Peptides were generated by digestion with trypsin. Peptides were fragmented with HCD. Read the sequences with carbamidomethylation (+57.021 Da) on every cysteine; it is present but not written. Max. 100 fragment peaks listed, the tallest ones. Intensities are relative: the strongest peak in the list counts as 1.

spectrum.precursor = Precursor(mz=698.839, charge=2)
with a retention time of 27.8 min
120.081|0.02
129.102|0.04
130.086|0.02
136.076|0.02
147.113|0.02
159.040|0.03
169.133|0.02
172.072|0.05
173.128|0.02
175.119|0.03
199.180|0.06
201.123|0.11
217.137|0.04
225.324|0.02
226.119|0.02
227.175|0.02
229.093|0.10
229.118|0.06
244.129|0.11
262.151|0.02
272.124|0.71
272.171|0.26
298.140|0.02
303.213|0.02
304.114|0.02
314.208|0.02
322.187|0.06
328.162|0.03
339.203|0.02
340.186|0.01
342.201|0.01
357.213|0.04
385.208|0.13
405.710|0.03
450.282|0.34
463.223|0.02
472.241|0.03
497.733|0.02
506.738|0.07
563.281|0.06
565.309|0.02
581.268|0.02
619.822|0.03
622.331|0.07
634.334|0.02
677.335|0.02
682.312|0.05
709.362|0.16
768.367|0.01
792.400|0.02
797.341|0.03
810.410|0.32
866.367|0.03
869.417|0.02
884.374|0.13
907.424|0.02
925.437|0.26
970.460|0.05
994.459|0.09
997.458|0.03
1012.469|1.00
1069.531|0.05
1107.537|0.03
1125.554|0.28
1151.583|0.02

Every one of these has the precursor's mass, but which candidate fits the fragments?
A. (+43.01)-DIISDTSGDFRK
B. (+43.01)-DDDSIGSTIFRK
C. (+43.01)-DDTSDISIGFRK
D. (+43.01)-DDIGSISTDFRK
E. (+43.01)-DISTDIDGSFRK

(+43.01)-DIISDTSGDFRK, candidate A. Compare the matched b and y ions: 19 for A, 5 for B, 5 for C, 6 for D and 9 for E.

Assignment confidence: fairly high, 85%
Ions assigned:
immonium F 120.081
y1-H2O 129.102
y1-NH3 130.086
y1 147.113
b1 159.040
internal-IS-CO 173.128
internal-II-CO 199.180
internal-IS 201.123
internal-II 227.175
a2 244.129
b2 272.124
y2 303.213
internal-SDT 304.114
internal-IIS 314.208
a3 357.213
b3 385.208
y7 2+ 405.710
y3 450.282
y8 2+ 463.223
b4 472.241
y9-H2O 2+ 497.733
y9 2+ 506.738
y10 2+ 563.281
y4 565.309
y11 2+ 619.822
y5 622.331
y6 709.362
y7-H2O 792.400
y7 810.410
y8-H2O 907.424
y8 925.437
y9-H2O 994.459
y9 1012.469
y10-H2O 1107.537
y10 1125.554